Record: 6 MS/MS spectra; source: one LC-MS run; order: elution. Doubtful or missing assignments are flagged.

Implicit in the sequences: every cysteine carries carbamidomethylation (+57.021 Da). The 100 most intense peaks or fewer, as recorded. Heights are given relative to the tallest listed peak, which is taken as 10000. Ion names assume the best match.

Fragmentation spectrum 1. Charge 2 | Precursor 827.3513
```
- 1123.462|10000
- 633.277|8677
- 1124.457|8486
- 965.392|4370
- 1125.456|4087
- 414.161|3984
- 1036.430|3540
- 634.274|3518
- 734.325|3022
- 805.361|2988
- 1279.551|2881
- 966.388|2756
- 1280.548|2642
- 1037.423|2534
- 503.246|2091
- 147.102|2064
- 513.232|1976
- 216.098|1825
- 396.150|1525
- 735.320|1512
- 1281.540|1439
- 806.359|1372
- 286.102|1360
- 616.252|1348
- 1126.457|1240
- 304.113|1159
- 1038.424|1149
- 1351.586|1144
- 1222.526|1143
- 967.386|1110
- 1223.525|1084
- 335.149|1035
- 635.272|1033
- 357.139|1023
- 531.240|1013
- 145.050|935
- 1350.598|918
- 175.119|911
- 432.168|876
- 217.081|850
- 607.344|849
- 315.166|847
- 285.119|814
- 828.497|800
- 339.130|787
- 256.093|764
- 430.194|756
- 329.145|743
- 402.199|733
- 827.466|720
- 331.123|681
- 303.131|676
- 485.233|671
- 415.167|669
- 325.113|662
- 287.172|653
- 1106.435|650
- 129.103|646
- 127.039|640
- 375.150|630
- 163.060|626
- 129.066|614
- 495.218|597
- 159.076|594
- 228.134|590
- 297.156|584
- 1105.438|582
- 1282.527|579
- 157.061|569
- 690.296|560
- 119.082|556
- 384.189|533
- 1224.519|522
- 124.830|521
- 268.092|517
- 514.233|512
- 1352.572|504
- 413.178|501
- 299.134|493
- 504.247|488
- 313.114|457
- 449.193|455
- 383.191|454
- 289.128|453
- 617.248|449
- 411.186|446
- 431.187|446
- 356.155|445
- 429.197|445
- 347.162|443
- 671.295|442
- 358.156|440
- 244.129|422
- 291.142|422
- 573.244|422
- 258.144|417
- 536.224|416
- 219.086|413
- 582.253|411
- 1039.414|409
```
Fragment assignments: 175.12 = y1, 335.15 = y2, 449.19 = y3, 536.22 = y4, 633.28 = y5, 734.33 = y6, 805.36 = y7, 965.39 = y8, 1036.43 = y9, 1123.46 = y10, 1222.53 = y11, 1279.55 = y12, 1350.60 = y13, 217.08 = b2, 304.11 = b3, 375.15 = b4, 432.17 = b5, 531.24 = b6, 616.25 = y5-17, 1106.44 = y10-17, 286.10 = b3-18, 357.14 = b4-18, 414.16 = b5-18, 513.23 = b6-18, 671.30 = b8-18, 503.25 = a6, 129.07 = int(AG), 159.08 = int(SA), 216.10 = int(SAG), 228.13 = int(AGV), 244.13 = int(GVS), 258.14 = int(VSA), 299.13 = int(PSN), 315.17 = int(SAGV), 331.12 = int(N(+0.98)SAG), 415.17 = b5-18 isotope, 504.25 = a6 isotope, 514.23 = b6-18 isotope, 806.36 = y7 isotope, 966.39 = y8 isotope, 967.39 = y8 2nd isotope, 1124.46 = y10 isotope, 1125.46 = y10 2nd isotope, 1126.46 = y10 3rd isotope, 1223.53 = y11 isotope, 1224.52 = y11 2nd isotope, 1280.55 = y12 isotope
Possible peptides:
- TN(+0.98)SAGVSACATPSNCR, probability 80%
- something unlisted, probability 20%

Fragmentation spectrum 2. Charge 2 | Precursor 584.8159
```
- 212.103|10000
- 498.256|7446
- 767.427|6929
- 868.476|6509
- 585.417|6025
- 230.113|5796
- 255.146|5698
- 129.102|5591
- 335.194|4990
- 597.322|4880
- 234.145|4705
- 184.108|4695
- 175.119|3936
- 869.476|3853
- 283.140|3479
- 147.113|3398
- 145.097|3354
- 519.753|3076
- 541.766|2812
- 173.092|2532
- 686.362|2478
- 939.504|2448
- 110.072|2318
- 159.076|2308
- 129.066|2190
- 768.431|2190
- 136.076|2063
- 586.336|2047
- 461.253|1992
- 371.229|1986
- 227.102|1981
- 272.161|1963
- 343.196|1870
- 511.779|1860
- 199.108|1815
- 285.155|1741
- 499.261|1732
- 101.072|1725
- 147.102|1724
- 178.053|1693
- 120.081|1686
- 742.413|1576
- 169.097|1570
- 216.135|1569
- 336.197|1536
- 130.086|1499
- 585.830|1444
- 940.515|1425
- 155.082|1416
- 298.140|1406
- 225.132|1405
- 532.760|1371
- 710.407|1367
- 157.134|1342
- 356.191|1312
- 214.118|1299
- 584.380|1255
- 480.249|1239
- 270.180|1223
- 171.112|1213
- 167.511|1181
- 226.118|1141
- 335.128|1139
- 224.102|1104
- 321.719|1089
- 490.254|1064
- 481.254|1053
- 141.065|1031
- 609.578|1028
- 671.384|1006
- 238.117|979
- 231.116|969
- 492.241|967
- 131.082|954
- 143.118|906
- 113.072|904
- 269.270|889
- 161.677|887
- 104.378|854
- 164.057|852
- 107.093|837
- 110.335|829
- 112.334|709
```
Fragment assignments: 147.11 = y1, 234.15 = y2, 335.19 = y3, 498.26 = y4, 597.32 = y5, 710.41 = y6, 767.43 = y7, 868.48 = y8, 939.50 = y9, 129.07 = b2, 230.11 = b3, 129.10 = y1-18, 130.09 = y1-17, 216.14 = y2-18, 480.25 = y4-18, 461.25 = y9-18(2+), 511.78 = y10-18(2+), 212.10 = b3-18, 283.14 = b4-18, 101.07 = a2, 131.08 = int(GT-28), 141.07 = int(GT-18), 143.12 = int(GL-28), 145.10 = int(TA-28), 155.08 = int(TA-18), 159.08 = int(GT), 171.11 = int(GL), 173.09 = int(TA), 270.18 = int(GLV), 272.16 = int(TGL), 343.20 = int(ATGL), 371.23 = int(TGLV), 136.08 = imm Y, 231.12 = b3 isotope, 336.20 = y3 isotope, 499.26 = y4 isotope, 768.43 = y7 isotope, 869.48 = y8 isotope, 940.52 = y9 isotope
Possible peptides:
- AGTATGLVYTSK, probability 99%
Cleavages seen: 10 of 11 | Residues whose order the peaks leave open: A1-G2

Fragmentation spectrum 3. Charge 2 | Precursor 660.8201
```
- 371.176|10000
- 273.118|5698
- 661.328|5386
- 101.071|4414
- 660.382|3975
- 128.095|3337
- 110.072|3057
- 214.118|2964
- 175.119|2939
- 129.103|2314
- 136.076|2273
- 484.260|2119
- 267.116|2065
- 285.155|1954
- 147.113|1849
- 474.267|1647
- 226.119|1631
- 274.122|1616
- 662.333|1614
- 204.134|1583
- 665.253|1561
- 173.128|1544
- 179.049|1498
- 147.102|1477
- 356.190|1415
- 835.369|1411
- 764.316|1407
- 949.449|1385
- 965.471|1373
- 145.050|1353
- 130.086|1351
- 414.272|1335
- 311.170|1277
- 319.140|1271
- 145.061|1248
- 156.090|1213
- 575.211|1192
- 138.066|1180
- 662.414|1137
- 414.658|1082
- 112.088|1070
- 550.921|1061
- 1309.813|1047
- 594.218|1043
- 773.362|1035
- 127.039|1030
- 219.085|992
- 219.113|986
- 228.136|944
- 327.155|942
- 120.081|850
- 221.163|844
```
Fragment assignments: 147.11 = y1, 204.13 = y2, 594.22 = y5, 665.25 = y6, 764.32 = y7, 835.37 = y8, 145.06 = b2, 273.12 = b3, 129.10 = y1-18, 130.09 = y1-17, 101.07 = imm Q, 274.12 = b3 isotope
Possible peptides:
- SGQVLAVACDDGK isolated at M+1, probability 99%
Cleavages seen: 8 of 12 | Residues whose order the peaks leave open: S1-G2, V4-L5, C9-D11

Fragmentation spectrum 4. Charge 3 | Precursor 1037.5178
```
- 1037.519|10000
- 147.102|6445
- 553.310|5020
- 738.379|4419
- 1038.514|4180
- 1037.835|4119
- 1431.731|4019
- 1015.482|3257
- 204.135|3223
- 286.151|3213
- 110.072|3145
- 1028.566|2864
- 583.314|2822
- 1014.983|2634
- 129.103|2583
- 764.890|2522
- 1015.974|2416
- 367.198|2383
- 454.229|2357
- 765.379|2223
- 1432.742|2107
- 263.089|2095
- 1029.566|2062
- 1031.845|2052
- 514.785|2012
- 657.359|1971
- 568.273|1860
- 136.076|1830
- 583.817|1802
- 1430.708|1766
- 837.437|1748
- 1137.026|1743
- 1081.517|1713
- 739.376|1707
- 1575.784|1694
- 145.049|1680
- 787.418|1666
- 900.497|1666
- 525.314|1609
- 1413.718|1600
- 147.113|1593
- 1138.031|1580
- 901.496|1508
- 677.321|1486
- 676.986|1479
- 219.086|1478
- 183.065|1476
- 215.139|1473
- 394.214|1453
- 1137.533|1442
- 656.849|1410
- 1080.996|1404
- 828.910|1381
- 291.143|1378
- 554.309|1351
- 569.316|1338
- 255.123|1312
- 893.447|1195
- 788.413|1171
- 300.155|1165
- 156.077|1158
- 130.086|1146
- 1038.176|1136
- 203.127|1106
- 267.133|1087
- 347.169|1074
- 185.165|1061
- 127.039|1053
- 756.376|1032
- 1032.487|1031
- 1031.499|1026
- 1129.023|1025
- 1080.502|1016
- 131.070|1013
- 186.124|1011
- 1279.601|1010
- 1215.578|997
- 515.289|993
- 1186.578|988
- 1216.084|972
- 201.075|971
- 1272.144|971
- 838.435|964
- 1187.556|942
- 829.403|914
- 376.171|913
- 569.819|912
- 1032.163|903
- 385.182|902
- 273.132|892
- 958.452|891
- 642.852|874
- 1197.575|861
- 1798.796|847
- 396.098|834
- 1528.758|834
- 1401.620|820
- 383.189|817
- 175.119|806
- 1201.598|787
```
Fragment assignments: 147.11 = y1, 204.14 = y2, 367.20 = y3, 454.23 = y4, 568.27 = y5, 738.38 = y7, 837.44 = y8, 286.15 = b2, 553.31 = b5, 787.42 = b7, 394.21 = b7(2+), 900.50 = b8, 1028.57 = b9, 514.79 = b9(2+), 583.31 = b10(2+), 656.85 = b11(2+), 1413.72 = b12, 1528.76 = b13, 764.89 = b13(2+), 828.91 = b14(2+), 1014.98 = b17(2+), 1080.50 = b18(2+), 1137.03 = b19(2+), 1186.58 = b20(2+), 129.10 = y1-18, 130.09 = y1-17, 186.12 = y2-18, 756.38 = b13-17(2+), 525.31 = a5, 1031.50 = precursor-17(3+), 110.07 = imm H, 136.08 = imm Y, 515.29 = b9(2+) isotope, 554.31 = b5 isotope, 583.82 = b10(2+) isotope, 739.38 = y7 isotope, 838.44 = y8 isotope, 901.50 = b8 isotope, 1015.48 = b17(2+) isotope, 1029.57 = b9 isotope, 1081.00 = b18(2+) isotope, 1137.53 = b19(2+) isotope, 1138.03 = b19(2+) 2nd isotope
Possible peptides:
- REPGLPHLQHFTDQQEDMLVGLNSYGK isolated at M+1, probability 99%
Cleavages seen: 19 of 26 | Residues whose order the peaks leave open: R1-E2, P3-L5, P6-H7, Q15-D17, G21-L22

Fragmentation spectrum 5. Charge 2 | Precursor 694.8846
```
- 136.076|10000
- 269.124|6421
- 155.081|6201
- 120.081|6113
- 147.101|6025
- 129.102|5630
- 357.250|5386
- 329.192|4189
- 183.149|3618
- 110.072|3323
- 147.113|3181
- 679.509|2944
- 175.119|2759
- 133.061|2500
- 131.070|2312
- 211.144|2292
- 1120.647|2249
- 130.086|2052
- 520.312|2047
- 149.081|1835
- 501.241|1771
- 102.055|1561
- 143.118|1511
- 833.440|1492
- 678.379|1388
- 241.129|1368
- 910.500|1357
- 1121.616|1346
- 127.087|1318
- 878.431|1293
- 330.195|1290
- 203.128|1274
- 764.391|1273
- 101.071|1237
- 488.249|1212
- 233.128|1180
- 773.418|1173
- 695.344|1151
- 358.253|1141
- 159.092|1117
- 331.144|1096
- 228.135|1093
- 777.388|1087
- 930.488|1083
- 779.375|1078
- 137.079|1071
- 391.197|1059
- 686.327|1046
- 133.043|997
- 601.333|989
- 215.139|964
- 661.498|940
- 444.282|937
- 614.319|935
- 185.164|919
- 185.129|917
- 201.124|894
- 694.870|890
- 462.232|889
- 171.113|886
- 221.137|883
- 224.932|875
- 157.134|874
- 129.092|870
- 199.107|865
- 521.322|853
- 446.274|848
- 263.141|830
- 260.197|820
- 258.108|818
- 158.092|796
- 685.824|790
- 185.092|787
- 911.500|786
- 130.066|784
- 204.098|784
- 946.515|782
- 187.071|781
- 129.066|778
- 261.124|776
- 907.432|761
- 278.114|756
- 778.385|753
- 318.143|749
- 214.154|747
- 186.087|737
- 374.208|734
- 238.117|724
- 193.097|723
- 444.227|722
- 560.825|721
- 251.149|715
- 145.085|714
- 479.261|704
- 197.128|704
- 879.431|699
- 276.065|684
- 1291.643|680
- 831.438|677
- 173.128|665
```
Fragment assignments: 147.11 = y1, 260.20 = y2, 357.25 = y3, 520.31 = y4, 910.50 = y7, 1120.65 = y9, 560.83 = y9(2+), 155.08 = b2, 269.12 = b3, 479.26 = b5, 129.10 = y1-18, 130.09 = y1-17, 462.23 = b5-17, 127.09 = a2, 241.13 = a3, 374.21 = int(PLY), 391.20 = int(LYN), 488.25 = int(NPLY), 601.33 = int(PLYNI), 136.08 = imm Y, 137.08 = imm Y isotope, 358.25 = y3 isotope, 911.50 = y7 isotope
Possible peptides:
- PGNPLYNIYPLK, probability 99%
Cleavages seen: 7 of 11 | Residues whose order the peaks leave open: P1-G2, P4-L5, Y6-I8

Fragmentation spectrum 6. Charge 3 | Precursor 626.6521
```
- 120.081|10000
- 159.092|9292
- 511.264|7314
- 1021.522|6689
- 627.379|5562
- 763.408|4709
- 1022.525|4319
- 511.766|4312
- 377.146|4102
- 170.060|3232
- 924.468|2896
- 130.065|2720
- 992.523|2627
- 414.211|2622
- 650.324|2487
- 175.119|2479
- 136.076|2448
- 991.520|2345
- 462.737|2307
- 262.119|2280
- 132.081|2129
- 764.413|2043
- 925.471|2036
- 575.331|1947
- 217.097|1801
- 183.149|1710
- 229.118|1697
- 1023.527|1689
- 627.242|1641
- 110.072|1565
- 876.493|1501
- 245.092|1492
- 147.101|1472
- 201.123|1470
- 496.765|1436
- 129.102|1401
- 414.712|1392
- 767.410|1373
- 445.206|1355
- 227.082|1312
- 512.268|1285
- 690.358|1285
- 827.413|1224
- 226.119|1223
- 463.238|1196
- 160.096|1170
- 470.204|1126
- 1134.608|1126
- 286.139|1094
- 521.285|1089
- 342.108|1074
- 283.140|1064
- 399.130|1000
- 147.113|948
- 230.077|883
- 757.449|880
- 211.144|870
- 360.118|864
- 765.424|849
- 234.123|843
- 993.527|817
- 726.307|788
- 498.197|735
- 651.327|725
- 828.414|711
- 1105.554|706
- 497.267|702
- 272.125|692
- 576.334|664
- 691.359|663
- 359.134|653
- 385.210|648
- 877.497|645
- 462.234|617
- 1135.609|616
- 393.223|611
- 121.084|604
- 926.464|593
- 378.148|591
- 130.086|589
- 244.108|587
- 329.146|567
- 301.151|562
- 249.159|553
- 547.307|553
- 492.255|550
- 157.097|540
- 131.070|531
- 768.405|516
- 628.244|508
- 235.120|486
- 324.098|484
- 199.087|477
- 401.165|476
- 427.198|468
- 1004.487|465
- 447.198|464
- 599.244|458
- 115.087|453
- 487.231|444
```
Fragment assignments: 175.12 = y1, 575.33 = y4, 690.36 = y5, 827.41 = y6, 414.21 = y6(2+), 924.47 = y7, 462.74 = y7(2+), 1021.52 = y8, 511.26 = y8(2+), 1134.61 = y9, 244.11 = b2, 359.13 = b3, 1004.49 = y8-17, 230.08 = int(GDG), 272.13 = int(DGV), 286.14 = int(GVE), 329.15 = int(GDGV), 385.21 = int(GVEV), 401.17 = int(DGVE), 447.20 = int(PPHD), 110.07 = imm H, 159.09 = imm W, 160.10 = imm W isotope, 414.71 = y6(2+) isotope, 463.24 = y7(2+) isotope, 511.77 = y8(2+) isotope, 512.27 = y8(2+) 2nd isotope, 576.33 = y4 isotope, 691.36 = y5 isotope, 828.41 = y6 isotope, 925.47 = y7 isotope, 1022.53 = y8 isotope, 1023.53 = y8 2nd isotope, 1135.61 = y9 isotope
Possible peptides:
- WGDGVEVLPPHDTWLR isolated at M+1, probability 99%
Cleavages seen: 9 of 15 | Residues whose order the peaks leave open: W1-G2, G4-V7, T13-L15

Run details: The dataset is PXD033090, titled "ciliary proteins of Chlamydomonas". The analysed material came from Chlamydomonas reinhardtii. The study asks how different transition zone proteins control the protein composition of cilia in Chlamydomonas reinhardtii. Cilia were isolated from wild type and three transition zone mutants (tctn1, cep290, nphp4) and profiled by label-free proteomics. Sample conditions: strain: 21gr (CC-1690, mt+); genotype: wild type; material: cilia. Digestion protease: trypsin. Peptides were fragmented with HCD and the spectra were recorded on Q Exactive HF.